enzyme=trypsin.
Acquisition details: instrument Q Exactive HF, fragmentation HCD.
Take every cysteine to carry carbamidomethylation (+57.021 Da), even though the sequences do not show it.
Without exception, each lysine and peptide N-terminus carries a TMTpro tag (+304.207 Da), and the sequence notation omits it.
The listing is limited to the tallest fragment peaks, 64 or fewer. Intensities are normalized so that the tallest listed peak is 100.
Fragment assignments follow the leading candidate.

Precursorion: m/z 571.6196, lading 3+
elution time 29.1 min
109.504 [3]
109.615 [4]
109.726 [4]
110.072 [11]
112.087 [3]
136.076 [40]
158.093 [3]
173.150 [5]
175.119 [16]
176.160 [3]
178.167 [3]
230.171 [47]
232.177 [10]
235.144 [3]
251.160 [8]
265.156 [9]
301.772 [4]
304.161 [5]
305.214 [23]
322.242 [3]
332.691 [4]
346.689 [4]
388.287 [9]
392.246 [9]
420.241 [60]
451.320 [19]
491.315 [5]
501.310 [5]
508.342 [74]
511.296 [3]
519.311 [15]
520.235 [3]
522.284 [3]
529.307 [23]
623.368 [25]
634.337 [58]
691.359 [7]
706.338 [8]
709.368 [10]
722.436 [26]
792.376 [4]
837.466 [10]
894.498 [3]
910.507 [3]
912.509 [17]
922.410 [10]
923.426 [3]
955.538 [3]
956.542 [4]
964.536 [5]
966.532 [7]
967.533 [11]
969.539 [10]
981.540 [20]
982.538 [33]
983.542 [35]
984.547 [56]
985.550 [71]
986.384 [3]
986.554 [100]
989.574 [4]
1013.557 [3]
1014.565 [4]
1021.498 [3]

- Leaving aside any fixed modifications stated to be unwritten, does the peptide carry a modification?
  No modification to report.

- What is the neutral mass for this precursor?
  In daltons, 1711.837, from (m/z − 1.00728) × 3.

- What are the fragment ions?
  175.119,y1
304.161,y2
520.235,y4
706.338,y6
922.410,y8
392.246,b1
529.307,b2
265.156,b2++
346.689,b3++
158.093,y1-NH3
511.296,b2-H2O
501.310,a2
110.072,immonium H
112.087,immonium R-NH3
136.076,immonium Y
305.214,tag ion

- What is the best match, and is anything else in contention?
  SHYVTDSVSEER (99%)

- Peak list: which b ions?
  b1, b2 and b3.

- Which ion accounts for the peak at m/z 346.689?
  m/z: 346.689 | Ion: b3++ | Description: the first 3 residues (SHY), charge 2+